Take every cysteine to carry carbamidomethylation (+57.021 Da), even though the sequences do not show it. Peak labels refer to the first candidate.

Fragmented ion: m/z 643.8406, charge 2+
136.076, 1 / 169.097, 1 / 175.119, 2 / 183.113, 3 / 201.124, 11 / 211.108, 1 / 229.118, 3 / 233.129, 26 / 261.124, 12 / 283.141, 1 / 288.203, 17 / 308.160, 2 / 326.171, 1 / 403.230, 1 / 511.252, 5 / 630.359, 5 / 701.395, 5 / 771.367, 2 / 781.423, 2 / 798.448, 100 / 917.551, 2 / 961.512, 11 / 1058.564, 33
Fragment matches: {"y1": 175.12, "y2": 288.20, "y3": 403.23, "y5": 630.36, "y6": 701.40, "y7": 798.45, "y8": 961.51, "y9": 1058.56, "b2": 229.12, "b3": 326.17, "b7": 771.37, "y7-NH3": 781.42, "b2-H2O": 211.11, "b3-H2O": 308.16, "a2": 201.12, "internal PA": 169.10, "internal PY-CO": 233.13, "internal PY": 261.12, "internal PAN": 283.14, "internal PANID": 511.25, "immonium Y": 136.08}
Proposed sequence: EVPYPANIDIR
Probability: 99%
Mods: none; Chemical formula: C58H91N15O18; Monoisotopic mass: 1285.6667 Da; Mass error: -0.0 ppm; Cleavages seen: 9 of 10; Observed mass: 1285.667 Da

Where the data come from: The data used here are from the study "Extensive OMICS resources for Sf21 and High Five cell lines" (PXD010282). Species listed for the study: Spodoptera frugiperda and Trichoplusia ni. The digest was prepared with trypsin. These are deconvoluted peaks, so an ion of higher charge, the precursor included, can appear at its 1+ m/z.